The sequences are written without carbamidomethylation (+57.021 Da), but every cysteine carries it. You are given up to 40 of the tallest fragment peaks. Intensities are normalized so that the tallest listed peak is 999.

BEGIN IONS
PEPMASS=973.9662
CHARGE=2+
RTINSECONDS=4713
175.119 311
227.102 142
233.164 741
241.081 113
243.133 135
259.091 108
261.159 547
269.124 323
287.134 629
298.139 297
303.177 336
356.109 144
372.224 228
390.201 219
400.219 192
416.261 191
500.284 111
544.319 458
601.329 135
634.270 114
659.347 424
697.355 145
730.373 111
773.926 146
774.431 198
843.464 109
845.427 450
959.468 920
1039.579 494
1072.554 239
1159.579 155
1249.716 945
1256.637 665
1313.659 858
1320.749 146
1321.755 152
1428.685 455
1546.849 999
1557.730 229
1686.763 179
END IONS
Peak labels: 175.119 is y1 +R | 303.177 is y2 +Q | 416.261 is y3 +I | 544.319 is y4 +Q | 659.347 is y5 +D | 845.427 is y6 +W | 959.468 is y7 +N | 1072.554 is y8 +L | 1159.579 is y9 +S | 1256.637 is y10 +P | 1313.659 is y11 +G | 1428.685 is y12 +D | 1557.730 is y13 +E | 1686.763 is y14 +E | 261.159 is b2 +FL | 390.201 is b3 +E | 634.270 is b5 +ED | 233.164 is a2 | 241.081 is internal EE-H2O | 243.133 is internal LE | 259.091 is internal EE
Call: FLEEDGPSLNWDQIQR
Estimated probability: 99%
Modifications: none
Monoisotopic mass: 1945.9170 Da
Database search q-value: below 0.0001
Protein match: UTP--glucose-1-phosphate uridylyltransferase (100122586, A0A7M7GF71)
Residues whose order the peaks leave open: F1-L2
Likely also present: ATNLPEAPLPVIETPEVR [z=2] - 287.134 is b3 | 400.219 is b4 | 500.284 is y4 | 601.329 is y5 | 697.355 is b7 | 730.373 is y6 | 1039.579 is y9 | 1249.716 is y11 | 1320.749 is y12 | 1546.849 is y14

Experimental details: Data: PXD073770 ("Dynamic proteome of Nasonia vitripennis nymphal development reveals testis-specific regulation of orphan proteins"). Material from Nasonia vitripennis was analysed. The digestion used trypsin. Instrument used: Q Exactive HF.